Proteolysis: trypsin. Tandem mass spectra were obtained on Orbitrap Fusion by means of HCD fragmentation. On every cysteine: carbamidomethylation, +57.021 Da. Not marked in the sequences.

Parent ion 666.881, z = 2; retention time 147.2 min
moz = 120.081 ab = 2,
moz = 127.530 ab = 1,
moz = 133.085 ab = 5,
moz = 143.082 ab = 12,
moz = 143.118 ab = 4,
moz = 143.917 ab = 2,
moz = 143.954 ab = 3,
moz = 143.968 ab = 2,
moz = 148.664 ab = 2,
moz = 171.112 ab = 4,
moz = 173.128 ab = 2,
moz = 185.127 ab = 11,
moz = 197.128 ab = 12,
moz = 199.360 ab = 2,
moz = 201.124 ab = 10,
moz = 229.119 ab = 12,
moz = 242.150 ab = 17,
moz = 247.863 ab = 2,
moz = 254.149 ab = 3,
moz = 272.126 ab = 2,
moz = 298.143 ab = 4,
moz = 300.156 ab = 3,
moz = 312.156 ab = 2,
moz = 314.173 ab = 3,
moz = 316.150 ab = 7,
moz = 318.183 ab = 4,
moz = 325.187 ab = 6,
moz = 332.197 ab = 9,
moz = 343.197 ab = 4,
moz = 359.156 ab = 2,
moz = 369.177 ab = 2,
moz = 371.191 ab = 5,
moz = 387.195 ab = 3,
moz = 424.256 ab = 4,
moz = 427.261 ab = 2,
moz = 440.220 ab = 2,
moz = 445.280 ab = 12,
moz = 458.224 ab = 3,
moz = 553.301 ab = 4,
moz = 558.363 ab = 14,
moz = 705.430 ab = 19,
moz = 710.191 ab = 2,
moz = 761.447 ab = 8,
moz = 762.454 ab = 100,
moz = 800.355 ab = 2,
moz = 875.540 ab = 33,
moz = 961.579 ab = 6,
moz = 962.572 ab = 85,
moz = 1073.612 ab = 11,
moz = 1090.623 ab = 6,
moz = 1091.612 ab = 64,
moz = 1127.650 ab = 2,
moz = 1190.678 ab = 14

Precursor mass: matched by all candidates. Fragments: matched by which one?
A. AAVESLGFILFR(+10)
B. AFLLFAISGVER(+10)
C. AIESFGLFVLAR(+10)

Option A. For the b and y ions, the match counts are 14 for A, 4 for B and 2 for C.

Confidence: near certain, 99%
Matched peaks: [(120.081, "imm(F)"), (143.082, "b2"), (143.118, "internal AV-CO"), (171.112, "internal AV"), (173.128, "internal SL-CO"), (185.127, "y1"), (201.124, "internal SL"), (229.119, "internal VE"), (242.150, "b3"), (300.156, "internal AVE"), (316.150, "internal VES"), (318.183, "internal LGF"), (332.197, "y2"), (343.197, "a4"), (371.191, "b4"), (440.220, "b5-H2O"), (445.280, "y3"), (458.224, "b5"), (553.301, "b6-H2O"), (558.363, "y4"), (705.430, "y5"), (762.454, "y6"), (875.540, "y7"), (962.572, "y8"), (1073.612, "y9-H2O"), (1091.612, "y9"), (1190.678, "y10")]